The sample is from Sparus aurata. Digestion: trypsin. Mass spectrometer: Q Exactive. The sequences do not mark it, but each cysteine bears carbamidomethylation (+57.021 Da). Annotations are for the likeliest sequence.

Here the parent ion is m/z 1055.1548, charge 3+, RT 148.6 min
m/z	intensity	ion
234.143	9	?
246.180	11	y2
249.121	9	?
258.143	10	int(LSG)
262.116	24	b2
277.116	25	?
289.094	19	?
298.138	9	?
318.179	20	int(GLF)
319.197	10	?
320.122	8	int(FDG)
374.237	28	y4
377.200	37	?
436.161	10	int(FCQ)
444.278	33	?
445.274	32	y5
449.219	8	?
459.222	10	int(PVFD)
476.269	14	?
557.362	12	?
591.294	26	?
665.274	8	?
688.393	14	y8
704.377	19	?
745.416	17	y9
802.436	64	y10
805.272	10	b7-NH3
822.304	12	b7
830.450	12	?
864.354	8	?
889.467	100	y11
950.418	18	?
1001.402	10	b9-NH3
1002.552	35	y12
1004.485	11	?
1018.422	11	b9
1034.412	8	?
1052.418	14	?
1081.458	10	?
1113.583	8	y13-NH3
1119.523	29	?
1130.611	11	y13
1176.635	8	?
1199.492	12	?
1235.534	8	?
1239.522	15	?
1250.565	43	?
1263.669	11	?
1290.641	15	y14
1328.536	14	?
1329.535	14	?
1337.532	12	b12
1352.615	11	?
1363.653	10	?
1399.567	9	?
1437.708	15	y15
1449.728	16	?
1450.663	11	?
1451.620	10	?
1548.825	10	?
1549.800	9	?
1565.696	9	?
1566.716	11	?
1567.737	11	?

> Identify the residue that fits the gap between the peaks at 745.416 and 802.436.
The match is glycine (G): gap 57.020, residue mass 57.021.

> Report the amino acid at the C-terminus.
Lysine, i.e. K.

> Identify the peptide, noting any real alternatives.
FNVGEDCPVFDGLFEFCQLSGGGSVAGAVK (confident, 99%)

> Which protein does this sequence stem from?
Histone deacetylase 1 (HDAC1, A0A671WHX6), residues 95 to 124.

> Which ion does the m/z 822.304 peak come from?
Identity of m/z 822.304: b7 - the first 7 residues (FNVGEDC), charge 1+.